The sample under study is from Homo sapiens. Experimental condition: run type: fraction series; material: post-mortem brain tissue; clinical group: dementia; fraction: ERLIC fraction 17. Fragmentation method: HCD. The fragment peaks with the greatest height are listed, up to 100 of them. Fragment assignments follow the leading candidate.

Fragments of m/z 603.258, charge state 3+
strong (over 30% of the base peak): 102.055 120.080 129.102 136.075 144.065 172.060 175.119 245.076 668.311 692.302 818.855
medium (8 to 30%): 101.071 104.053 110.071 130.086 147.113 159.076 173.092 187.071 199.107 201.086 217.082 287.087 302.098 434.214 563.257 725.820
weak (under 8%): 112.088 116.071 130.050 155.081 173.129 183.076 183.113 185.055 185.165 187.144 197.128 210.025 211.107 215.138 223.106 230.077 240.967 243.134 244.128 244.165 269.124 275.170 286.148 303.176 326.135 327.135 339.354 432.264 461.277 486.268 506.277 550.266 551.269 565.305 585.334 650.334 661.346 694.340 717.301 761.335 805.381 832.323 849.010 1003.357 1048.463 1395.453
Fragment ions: 175.119 = y1 +R, 303.176 = y2 +Q, 434.214 = y3 +M, 563.257 = y4 +E, 692.302 = y5 +E, 805.381 = y6 +L, 1048.463 = y8 +NE, 668.311 = y10++ +MR, 725.820 = y11++ +D, 761.335 = y12++ +A, 818.855 = y13++ +D, 172.060 = b1 +[Acetyl]-E, 287.087 = b2 +D, 286.148 = y2-NH3, 717.301 = y11-NH3++, 144.065 = a1, 159.076 = int DA-CO, 187.071 = int DA, 215.138 = int EL-CO, 243.134 = int EL, 302.098 = int DAD, 101.071 = immonium Q, 102.055 = immonium E, 104.053 = immonium M, 112.088 = immonium R-NH3
Peptide call: [Acetyl]-EDADMRNELEEMQR, 99%
Modifications: acetylation on the N-terminus
Chemical formula: C70H114N22O30S2
Calculated monoisotopic mass: 1806.7513 Da
From protein: Synaptosomal-associated protein 25 (SNAP25, P60880)
Location: 3-16
Protein's organism: Homo sapiens
Measured neutral mass: 1806.752 Da
Residues the ladder does not order: M5-R6, N7-E8